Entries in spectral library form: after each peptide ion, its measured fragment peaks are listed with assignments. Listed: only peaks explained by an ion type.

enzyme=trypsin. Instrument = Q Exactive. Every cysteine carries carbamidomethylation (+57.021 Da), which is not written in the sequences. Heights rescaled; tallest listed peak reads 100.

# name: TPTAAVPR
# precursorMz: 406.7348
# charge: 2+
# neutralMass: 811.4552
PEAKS
711.414 : 5 = y7
614.362 : 100 = y6
596.353 : 2 = y6-H2O
513.315 : 71 = y5
442.277 : 51 = y4
397.729 : 3 = parent-H2O++
371.240 : 11 = y3
356.211 : 47 = y7++
353.180 : 3 = b4-H2O
300.156 : 2 = b3
272.172 : 19 = y2
255.145 : 16 = y2-NH3
244.129 : 2 = int(TAA)
199.108 : 28 = b2
181.097 : 3 = b2-H2O
175.119 : 19 = y1
173.092 : 3 = int(TA)
171.113 : 42 = a2
158.093 : 2 = y1-NH3
145.097 : 3 = int(TA-CO)
END
Match probability: 99%